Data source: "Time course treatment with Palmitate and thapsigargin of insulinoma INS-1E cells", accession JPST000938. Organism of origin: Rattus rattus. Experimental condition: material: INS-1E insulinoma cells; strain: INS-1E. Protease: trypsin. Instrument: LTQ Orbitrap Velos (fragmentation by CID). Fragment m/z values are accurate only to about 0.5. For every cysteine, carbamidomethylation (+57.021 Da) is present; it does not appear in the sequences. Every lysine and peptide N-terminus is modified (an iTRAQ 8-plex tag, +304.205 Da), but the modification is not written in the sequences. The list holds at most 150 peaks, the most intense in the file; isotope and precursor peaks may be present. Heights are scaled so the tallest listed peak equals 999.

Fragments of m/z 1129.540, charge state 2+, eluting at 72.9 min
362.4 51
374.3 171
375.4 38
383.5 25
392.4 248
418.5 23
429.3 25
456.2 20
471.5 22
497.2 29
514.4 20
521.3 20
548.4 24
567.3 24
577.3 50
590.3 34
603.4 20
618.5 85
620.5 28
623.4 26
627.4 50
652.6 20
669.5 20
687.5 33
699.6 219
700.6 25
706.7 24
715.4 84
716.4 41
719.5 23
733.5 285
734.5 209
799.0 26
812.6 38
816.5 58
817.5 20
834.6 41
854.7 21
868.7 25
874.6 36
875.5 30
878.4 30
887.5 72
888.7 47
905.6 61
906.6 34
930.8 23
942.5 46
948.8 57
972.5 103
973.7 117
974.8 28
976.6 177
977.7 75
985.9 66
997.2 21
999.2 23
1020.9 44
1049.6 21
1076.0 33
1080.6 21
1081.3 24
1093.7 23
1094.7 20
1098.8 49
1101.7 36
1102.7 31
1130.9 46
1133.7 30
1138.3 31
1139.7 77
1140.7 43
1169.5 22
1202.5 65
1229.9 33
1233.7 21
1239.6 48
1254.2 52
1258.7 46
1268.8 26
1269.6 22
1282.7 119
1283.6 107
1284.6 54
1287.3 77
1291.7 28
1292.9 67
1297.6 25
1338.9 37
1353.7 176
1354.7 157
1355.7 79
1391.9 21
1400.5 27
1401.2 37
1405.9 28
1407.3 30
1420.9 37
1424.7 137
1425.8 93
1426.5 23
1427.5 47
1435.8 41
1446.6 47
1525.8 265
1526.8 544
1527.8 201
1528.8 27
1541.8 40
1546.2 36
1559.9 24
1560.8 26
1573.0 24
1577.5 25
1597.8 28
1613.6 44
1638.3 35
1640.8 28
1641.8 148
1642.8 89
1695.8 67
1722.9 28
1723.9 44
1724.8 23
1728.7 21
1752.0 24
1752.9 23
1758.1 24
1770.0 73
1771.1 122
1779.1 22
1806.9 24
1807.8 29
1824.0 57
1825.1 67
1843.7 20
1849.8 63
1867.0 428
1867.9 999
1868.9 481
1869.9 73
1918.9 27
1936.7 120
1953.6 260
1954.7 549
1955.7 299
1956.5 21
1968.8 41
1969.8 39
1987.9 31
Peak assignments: 699.6 y5; 812.6 y6; 972.5 y7; 1282.7 y9; 1353.7 y10; 1424.7 y11; 1525.8 y12; 1640.8 y13; 1770.0 y14; 1867.0 y15; 392.4 b1; 618.5 b3; 733.5 b4; 834.6 b5; 905.6 b6; 976.6 b7; 1139.7 b8; 1559.9 b11; 1722.9 b12; 1824.0 b13; 1752.0 y14-H2O; 715.4 b4-H2O; 816.5 b5-H2O; 887.5 b6-H2O; 1268.8 b9-H2O; 1541.8 b11-H2O; 700.6 y5 iso1; 906.6 b6 iso1; 977.7 b7 iso1; 1140.7 b8 iso1; 1283.6 y9 iso1; 1354.7 y10 iso1; 1425.8 y11 iso1; 1560.8 b11 iso1; 1825.1 b13 iso1
Possible peptides:
  SPEDTAAYFCIYTYPR 99%
Modifications: only the fixed ones; Chemical formula: C96[13C]7H148N23[15N]O31S; Monoisotopic mass: 2257.0668 Da; Protein match: sphingosine kinase (Sphk2, A6JB73); Protein positions: 72-87; Neutral mass: 2257.065 Da; Order taken from the database: Y14-R16